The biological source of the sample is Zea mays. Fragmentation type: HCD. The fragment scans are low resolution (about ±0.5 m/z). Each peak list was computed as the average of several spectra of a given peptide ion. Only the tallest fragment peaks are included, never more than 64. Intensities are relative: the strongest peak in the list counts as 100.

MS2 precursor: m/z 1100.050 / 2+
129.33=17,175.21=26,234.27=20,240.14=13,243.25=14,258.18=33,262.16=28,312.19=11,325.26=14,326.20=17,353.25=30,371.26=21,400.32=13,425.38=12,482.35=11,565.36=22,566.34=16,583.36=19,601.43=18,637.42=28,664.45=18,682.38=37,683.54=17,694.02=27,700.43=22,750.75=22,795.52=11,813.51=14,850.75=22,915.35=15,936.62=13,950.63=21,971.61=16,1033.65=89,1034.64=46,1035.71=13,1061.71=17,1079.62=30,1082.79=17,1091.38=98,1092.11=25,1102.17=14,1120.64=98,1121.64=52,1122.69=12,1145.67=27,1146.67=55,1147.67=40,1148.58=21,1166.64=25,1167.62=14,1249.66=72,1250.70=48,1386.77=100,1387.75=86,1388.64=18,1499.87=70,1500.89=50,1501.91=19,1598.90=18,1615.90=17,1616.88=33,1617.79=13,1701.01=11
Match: EQIETVLHESPGLESFVER (99%)
Modifications: none; Formula: C96H151N25O34; Monoisotopic mass: 2198.0855 Da; Order not fixed by the main ion series: E1-Q2, G12-E14, S15-E18
Matched peaks:
175.21 y1
240.14 b2-H2O
258.18 b2
353.25 b3-H2O
371.26 b3
482.35 b4-H2O
583.36 b5-H2O
601.43 b5
637.42 y5
682.38 b6-H2O
683.54 b6-H2O isotope
694.02 y12 2+
700.43 b6
750.75 y13 2+
795.52 b7-H2O
813.51 b7
850.75 y15 2+
915.35 y16 2+
936.62 y8
950.63 b8
971.61 y17 2+
1033.65 y9
1034.64 y9 isotope
1079.62 b9
1091.38 precursor-H2O 2+
1120.64 y10
1121.64 y10 isotope
1166.64 b10
1167.62 b10 isotope
1249.66 y11
1250.70 y11 isotope
1386.77 y12
1387.75 y12 isotope
1499.87 y13
1500.89 y13 isotope
1598.90 y14